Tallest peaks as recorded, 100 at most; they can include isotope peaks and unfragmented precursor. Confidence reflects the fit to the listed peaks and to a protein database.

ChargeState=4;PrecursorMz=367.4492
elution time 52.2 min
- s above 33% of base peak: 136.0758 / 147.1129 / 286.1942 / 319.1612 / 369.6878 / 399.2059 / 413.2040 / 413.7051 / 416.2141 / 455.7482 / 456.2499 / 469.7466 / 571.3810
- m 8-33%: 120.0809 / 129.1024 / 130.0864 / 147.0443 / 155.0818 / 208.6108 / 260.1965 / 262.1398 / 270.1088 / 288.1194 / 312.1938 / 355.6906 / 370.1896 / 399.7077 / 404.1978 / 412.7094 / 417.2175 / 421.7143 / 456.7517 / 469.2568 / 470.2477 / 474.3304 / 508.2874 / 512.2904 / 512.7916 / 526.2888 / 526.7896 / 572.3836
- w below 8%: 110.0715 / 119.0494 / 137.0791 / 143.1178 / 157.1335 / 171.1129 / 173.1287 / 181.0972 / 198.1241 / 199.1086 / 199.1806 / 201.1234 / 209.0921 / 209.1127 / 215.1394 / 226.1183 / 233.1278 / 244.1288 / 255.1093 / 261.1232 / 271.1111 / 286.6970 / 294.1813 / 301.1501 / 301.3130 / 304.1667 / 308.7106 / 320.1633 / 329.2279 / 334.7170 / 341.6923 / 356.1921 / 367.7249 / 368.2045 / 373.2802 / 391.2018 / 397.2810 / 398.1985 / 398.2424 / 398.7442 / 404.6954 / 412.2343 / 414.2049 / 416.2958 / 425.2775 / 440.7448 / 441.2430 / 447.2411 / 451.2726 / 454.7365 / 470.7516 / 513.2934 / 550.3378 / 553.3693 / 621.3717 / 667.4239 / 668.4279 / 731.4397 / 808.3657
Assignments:
- y_1, 147.1129
- y_2, 262.1398
- y_3, 319.1612
- y_4, 416.2141
- y_4 2+, 208.6108
- b_5 2+, 369.6878
- b_6 2+, 413.2040
- b_7 2+, 469.7466
- b_8 2+, 526.2888
- y_1-H2O, 129.1024
- y_1-NH3, 130.0864
- y_2-H2O, 244.1288
- y_3-H2O, 301.1501
- b_2-NH3, 255.1093
- b_6-H2O 2+, 404.1978
- int PG, 155.0818
- int SI-CO, 173.1287
- int SI, 201.1234
- int PGD, 270.1088
- immonium F, 120.0809
- immonium Y, 136.0758
- immonium Y M+1, 137.0791
- y_4 2+ M+1, 209.1127
- int PGD M+1, 271.1111
- y_3 M+1, 320.1633
- b_5 2+ M+1, 370.1896
- b_6-H2O 2+ M+1, 404.6954
- b_6 2+ M+1, 413.7051
- b_6 2+ M+2, 414.2049
- y_4 M+1, 417.2175
- b_7 2+ M+1, 470.2477
- b_7 2+ M+2, 470.7516
- b_8 2+ M+1, 526.7896
Sequence: DRFYRSILPGDK
Estimated confidence: 99%
Chemical formula: C66H103N19O19 | Monoisotopic mass: 1465.7678 Da | Bond coverage: 7 of 11 | Precursor neutral mass: 1465.768 Da

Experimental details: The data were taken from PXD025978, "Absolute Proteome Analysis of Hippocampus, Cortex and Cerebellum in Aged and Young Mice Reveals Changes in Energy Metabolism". Species sampled: Mus musculus. Recorded for this sample: strain: C57BL/10J; extract: SDS lysate, MED FASP LysC and trypsin digest. Enzymatic digestion was performed using trypsin. Which instrument and fragmentation? Q Exactive HF and HCD.